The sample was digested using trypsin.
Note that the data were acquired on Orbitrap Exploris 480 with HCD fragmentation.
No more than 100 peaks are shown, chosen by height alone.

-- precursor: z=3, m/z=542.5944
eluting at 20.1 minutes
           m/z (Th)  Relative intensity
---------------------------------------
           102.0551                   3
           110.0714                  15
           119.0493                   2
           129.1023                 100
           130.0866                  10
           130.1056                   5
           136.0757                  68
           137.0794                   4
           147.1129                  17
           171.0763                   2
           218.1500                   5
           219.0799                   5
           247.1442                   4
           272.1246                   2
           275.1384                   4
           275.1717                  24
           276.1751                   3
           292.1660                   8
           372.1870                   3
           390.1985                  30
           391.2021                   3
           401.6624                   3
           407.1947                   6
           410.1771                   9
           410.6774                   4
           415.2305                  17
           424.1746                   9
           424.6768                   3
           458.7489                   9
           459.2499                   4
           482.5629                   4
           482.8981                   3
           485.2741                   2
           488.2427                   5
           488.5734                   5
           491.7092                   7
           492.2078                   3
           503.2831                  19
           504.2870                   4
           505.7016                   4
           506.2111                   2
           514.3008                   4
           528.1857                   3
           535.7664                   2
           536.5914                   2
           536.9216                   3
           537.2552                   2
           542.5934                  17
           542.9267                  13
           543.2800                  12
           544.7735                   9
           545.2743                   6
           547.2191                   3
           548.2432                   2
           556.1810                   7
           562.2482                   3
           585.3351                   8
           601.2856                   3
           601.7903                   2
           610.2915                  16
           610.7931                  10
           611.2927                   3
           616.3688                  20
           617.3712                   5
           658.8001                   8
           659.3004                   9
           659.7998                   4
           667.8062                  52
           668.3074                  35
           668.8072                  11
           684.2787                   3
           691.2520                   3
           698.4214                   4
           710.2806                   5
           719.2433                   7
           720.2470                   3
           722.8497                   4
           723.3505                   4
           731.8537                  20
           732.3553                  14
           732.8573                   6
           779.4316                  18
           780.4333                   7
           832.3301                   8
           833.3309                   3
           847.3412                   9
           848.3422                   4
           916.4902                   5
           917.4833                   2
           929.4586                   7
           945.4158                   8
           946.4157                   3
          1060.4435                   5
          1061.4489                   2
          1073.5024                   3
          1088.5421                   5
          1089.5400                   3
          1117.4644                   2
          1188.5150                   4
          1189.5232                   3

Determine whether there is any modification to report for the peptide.
Yes, record deamidation on N11.

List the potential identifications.
YKDMGDHYLLN(deam)GAK
Probability correct: 0.99

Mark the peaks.
147.1129,y1
218.1500,y2
275.1717,y3
390.1985,y4
503.2831,y5
616.3688,y6
779.4316,y7
916.4902,y8
458.7489,y8++
1088.5421,y10
544.7735,y10++
610.2915,y11++
667.8062,y12++
731.8537,y13++
292.1660,b2
407.1947,b3
710.2806,b6
847.3412,b7
424.1746,b7++
505.7016,b8++
562.2482,b9++
129.1023,y1-H2O
130.0866,y1-NH3
372.1870,y4-H2O
535.7664,y10-H2O++
601.2856,y11-H2O++
658.8001,y12-H2O++
722.8497,y13-H2O++
275.1384,b2-NH3
536.5914,precursor-H2O+++
536.9216,precursor-NH3+++
542.5934,precursor+++
110.0714,imm. H
136.0757,imm. Y
130.1056,y1-H2O M+1
137.0794,imm. Y M+1
276.1751,y3 M+1
391.2021,y4 M+1
424.6768,b7++ M+1
459.2499,y8++ M+1
504.2870,y5 M+1
537.2552,precursor-NH3+++ M+1
542.9267,precursor+++ M+1
545.2743,y10++ M+1
601.7903,y11-H2O++ M+1
610.7931,y11++ M+1
611.2927,y11++ M+2
617.3712,y6 M+1
659.3004,y12-H2O++ M+1
659.7998,y12-H2O++ M+2
668.3074,y12++ M+1
668.8072,y12++ M+2
723.3505,y13-H2O++ M+1
732.3553,y13++ M+1
732.8573,y13++ M+2
780.4333,y7 M+1
848.3422,b7 M+1
1089.5400,y10 M+1